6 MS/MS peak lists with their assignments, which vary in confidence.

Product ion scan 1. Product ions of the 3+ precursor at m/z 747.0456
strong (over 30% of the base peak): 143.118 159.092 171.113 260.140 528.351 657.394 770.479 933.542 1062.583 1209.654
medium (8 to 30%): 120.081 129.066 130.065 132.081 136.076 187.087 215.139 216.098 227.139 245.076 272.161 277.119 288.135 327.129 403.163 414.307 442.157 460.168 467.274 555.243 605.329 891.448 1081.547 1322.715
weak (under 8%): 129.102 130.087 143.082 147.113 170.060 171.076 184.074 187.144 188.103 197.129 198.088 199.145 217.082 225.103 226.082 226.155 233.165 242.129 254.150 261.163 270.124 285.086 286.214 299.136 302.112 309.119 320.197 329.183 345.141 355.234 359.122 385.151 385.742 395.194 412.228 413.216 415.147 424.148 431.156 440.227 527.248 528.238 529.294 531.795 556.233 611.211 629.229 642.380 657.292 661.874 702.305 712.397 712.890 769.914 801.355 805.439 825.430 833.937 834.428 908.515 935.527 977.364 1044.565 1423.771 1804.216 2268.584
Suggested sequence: GITWDENTLFEYLENPK[Trimethyl]K (prob. 0.85) / other (prob. 0.15)
Elemental formula: C104H155N23O32
Protein: Cytochrome c (cyc-1, P00048)
Residues whose order the peaks leave open: G1-I2, P16-K17
Interpreted peaks: 120.081 is Imm-F, 129.102 is y1-H2O, 130.087 is y1-NH3, 136.076 is Imm-Y, 143.118 is a2, 147.113 is y1, 159.092 is Imm-W, 171.113 is b2, 187.144 is internal IT-CO, 188.103 is internal NT-CO, 197.129 is internal IT-H2O, 198.088 is internal NT-H2O, 199.145 is y3-NH3 2+, 215.139 is internal IT, 216.098 is internal NT, 217.082 is internal DE-CO, 245.076 is internal DE, 254.150 is b3-H2O, 260.140 is internal TW-CO, 270.124 is internal TW-H2O, 272.161 is b3, 277.119 is internal FE, 288.135 is internal TW, 302.112 is internal WD, 320.197 is y5-H2O 2+, 327.129 is internal ENT-H2O, 329.183 is internal NTL, 345.141 is internal ENT, 359.122 is internal DEN, 385.151 is internal TWD-H2O, 385.742 is y6 2+, 403.163 is internal TWD, 414.307 is y3, 431.156 is internal WDE, 440.227 is b4-H2O, 460.168 is internal DENT, 467.274 is y7 2+, 528.351 is y4, 531.795 is y8 2+, 605.329 is y9 2+, 657.394 is y5, 661.874 is y10 2+, 702.305 is b6, 712.397 is y11 2+, 770.479 is y6, 825.430 is y13-NH3 2+, 833.937 is y13 2+, 891.448 is y14 2+, 933.542 is y7, 1044.565 is y8-H2O, 1062.583 is y8, 1209.654 is y9, 1423.771 is y11

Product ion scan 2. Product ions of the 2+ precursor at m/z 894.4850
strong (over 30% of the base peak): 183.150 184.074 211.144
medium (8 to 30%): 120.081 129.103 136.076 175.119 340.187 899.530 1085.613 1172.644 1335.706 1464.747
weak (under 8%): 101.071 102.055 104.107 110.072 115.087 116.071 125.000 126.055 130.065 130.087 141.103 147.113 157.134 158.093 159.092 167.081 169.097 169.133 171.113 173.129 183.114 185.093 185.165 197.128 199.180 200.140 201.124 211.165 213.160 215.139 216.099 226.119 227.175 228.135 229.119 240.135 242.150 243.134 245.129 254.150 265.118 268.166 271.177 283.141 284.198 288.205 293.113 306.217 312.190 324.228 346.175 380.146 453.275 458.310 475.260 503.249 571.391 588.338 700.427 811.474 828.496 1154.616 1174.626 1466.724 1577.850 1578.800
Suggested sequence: unassigned

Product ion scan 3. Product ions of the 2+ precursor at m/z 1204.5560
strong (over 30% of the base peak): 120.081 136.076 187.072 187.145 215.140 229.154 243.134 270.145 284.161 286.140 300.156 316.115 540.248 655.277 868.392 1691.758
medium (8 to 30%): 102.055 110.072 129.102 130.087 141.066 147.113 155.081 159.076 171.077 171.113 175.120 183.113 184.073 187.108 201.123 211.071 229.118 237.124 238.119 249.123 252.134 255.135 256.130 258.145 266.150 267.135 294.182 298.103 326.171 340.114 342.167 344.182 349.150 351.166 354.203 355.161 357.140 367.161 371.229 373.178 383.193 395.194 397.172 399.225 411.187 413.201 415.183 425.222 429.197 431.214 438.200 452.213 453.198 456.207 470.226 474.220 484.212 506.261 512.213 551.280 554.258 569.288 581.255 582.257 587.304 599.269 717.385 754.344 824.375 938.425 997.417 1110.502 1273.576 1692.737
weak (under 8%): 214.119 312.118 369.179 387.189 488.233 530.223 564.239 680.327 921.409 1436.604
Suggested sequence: GEVSTLEPGTYYLENVDDMFK selected as M+1 (prob. 0.99)
Elemental formula: C107H159N23O38S
Protein: Hydroxymethylglutaryl-CoA synthase (NCU03922, Q1K5Z3)
Residues whose order the peaks leave open: G1-E2, S4-T5, P8-Y11, L13-E14
Interpreted peaks: 102.055 is Imm-E, 120.081 is Imm-F, 129.102 is y1-H2O, 130.087 is y1-NH3, 136.076 is Imm-Y, 147.113 is y1, 159.076 is a2, 187.072 is b2, 238.119 is internal PGT-H2O, 256.130 is internal PGT, 258.145 is a3, 286.140 is b3, 294.182 is y2, 326.171 is internal TLE-H2O, 344.182 is internal TLE, 355.161 is b4-H2O, 425.222 is y3, 431.214 is internal STLE, 456.207 is b5-H2O, 474.220 is b5, 540.248 is y4, 569.288 is b6-H2O, 582.257 is internal PGTYY, 587.304 is b6, 655.277 is y5, 754.344 is y6, 868.392 is y7, 1110.502 is y9, 1273.576 is y10, 1691.758 is y14

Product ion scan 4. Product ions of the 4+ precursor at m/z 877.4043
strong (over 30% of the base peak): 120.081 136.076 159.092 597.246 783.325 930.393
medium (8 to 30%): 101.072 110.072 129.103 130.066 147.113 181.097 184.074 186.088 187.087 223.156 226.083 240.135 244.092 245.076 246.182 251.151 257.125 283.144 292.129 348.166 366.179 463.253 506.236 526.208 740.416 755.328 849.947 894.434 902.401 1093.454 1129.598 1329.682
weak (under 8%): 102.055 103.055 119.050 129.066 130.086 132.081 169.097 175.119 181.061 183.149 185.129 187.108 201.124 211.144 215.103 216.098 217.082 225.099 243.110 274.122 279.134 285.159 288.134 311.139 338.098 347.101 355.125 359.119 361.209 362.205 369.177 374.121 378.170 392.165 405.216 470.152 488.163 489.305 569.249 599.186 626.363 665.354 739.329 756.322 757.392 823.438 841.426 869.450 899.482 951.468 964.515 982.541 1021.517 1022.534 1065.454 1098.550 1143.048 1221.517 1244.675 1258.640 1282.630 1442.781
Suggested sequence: HLDC[Carbamidomethyl]AWFYQNEDEVGQALAEFLENHKDVK selected as M+1 (prob. 0.60) / HLDC[Carbamidomethyl]AWFYQN[Deamidated]EDEVGQALAEFLENHKDVK (prob. 0.35)
Either deamidation, or the instrument picked a heavier isotope.
Protein: Gld1 (gcy-1, Q7S3U4)
Interpreted peaks, assuming the first: 101.072 is Imm-Q, 102.055 is Imm-E, 110.072 is Imm-H, 120.081 is Imm-F, 129.103 is y1-H2O, 130.086 is y1-NH3, 136.076 is Imm-Y, 147.113 is y1, 159.092 is Imm-W, 185.129 is internal AL, 186.088 is internal GQ, 187.108 is internal DV-CO, 215.103 is internal DV, 216.098 is internal NE-CO, 217.082 is internal ED-CO, 223.156 is a2, 226.083 is internal NE-H2O, 243.110 is internal QN, 244.092 is internal NE, 245.076 is internal ED, 246.182 is y2, 251.151 is b2, 257.125 is internal GQA, 283.144 is internal FY-CO, 285.159 is internal VGQ, 292.129 is internal YQ, 311.139 is internal FY, 347.101 is internal DC[Carbamidomethyl]A, 348.166 is b3-H2O, 359.119 is internal NED, 361.209 is y3, 366.179 is b3, 374.121 is internal EDE, 392.165 is b6 2+, 488.163 is internal NEDE, 489.305 is y4, 526.208 is b4, 569.249 is a5, 597.246 is b5, 626.363 is y5, 740.416 is y6, 755.328 is a6, 783.325 is b6, 841.426 is y15-NH3 2+, 849.947 is y15 2+, 869.450 is y7, 899.482 is y16 2+, 902.401 is a7, 930.393 is b7, 964.515 is y8-H2O, 982.541 is y8, 1021.517 is y18 2+, 1093.454 is b8, 1129.598 is y9, 1143.048 is y20 2+, 1221.517 is b9, 1258.640 is y10, 1329.682 is y11, 1442.781 is y12

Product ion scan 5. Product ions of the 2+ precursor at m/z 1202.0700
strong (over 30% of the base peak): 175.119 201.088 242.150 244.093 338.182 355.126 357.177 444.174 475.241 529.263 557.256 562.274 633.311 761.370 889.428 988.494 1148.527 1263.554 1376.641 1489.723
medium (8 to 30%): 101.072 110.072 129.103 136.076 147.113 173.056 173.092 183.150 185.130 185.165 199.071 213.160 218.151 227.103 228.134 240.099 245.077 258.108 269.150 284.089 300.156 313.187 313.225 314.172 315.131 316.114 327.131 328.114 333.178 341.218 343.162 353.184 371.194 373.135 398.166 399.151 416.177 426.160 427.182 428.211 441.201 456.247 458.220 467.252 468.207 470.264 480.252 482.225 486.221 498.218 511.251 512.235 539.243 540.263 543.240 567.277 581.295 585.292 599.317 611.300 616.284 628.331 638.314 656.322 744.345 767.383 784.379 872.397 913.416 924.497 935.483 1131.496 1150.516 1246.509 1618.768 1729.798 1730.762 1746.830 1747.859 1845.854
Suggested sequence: AEDGALVQELLDC[Carbamidomethyl]VQQASHYR selected as M+1 (prob. 0.99)
Elemental formula: C101H160N30O36S
Protein: H/ACA ribonucleoprotein complex subunit 2 (NCU01331, Q1K7U2)
Residues whose order the peaks leave open: A1-E2
Interpreted peaks: 101.072 is Imm-Q, 110.072 is Imm-H, 136.076 is Imm-Y, 173.056 is internal DG, 173.092 is a2, 175.119 is y1, 185.130 is internal AL, 185.165 is internal LV-CO, 201.088 is b2, 213.160 is internal LV, 228.134 is internal VQ, 240.099 is internal QE-H2O, 242.150 is internal GAL, 244.093 is internal DGA, 245.077 is internal ED, 258.108 is internal QE, 316.114 is b3, 338.182 is y2, 341.218 is internal LVQ, 353.184 is internal QEL-H2O, 355.126 is b4-H2O, 357.177 is internal VQE, 371.194 is internal QEL, 373.135 is b4, 416.177 is a5, 426.160 is b5-H2O, 444.174 is b5, 470.264 is internal LVQE, 475.241 is y3, 529.263 is a6, 539.243 is b6-H2O, 557.256 is b6, 562.274 is y4, 616.284 is y5-NH3, 628.331 is a7, 633.311 is y5, 638.314 is b7-H2O, 656.322 is b7, 744.345 is y6-NH3, 761.370 is y6, 784.379 is b8, 872.397 is y7-NH3, 889.428 is y7, 988.494 is y8, 1131.496 is y9-NH3, 1148.527 is y9, 1263.554 is y10, 1376.641 is y11, 1489.723 is y12, 1618.768 is y13, 1729.798 is y14-NH3, 1746.830 is y14

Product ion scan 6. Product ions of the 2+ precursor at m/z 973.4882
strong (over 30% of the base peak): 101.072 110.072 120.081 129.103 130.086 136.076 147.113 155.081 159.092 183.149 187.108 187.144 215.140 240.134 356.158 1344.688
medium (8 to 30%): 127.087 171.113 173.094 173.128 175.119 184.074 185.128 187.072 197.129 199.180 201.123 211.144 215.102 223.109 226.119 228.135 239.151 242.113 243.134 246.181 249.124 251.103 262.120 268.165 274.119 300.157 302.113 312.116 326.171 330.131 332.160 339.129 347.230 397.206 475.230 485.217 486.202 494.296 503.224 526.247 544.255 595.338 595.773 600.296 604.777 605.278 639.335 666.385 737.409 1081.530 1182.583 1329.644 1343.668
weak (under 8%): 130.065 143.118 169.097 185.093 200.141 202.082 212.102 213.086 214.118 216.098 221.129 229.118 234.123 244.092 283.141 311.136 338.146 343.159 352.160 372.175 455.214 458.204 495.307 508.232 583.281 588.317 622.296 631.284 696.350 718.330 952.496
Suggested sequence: LPGSNFFTENTAATFTVK selected as M+1 (prob. 0.85) / LPGSN[Deamidated]FFTENTAATFTVK (prob. 0.10)
Either deamidation, or the instrument picked a heavier isotope.
Elemental formula: C89H133N21O28
Protein: chitin synthase (chs-5, Q7RVP6)
Residues whose order the peaks leave open: L1-P2, S4-F6, T8-E9, N10-T11
Interpreted peaks, assuming the first: 120.081 is Imm-F, 129.103 is y1-H2O, 130.086 is y1-NH3, 147.113 is y1, 183.149 is a2, 211.144 is b2, 242.113 is internal PGS, 246.181 is y2, 268.165 is b3, 347.230 is y3, 356.158 is internal PGSN, 494.296 is y4, 503.224 is internal PGSNF, 583.281 is y11-NH3 2+, 595.338 is y5, 666.385 is y6, 737.409 is y7, 952.496 is y9, 1182.583 is y11, 1329.644 is y12

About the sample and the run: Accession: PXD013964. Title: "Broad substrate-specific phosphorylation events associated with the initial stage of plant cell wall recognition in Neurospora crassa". Taxonomy: Neurospora crassa. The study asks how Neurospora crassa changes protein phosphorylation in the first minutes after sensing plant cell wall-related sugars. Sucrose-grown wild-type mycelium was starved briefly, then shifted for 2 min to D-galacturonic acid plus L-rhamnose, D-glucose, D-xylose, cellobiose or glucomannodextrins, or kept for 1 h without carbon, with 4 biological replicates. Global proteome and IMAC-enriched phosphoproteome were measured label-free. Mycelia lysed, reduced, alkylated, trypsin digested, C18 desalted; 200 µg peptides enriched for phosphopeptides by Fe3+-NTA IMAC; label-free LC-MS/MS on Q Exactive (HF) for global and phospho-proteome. Experimental condition: strain: FGSC 2489; genotype: wild type; medium: Vogel's salts, pre-grown on 2% sucrose; treatment: D-galacturonic acid + L-rhamnose; dose: 1 mM each; time: 2 minute. The sample was digested using trypsin.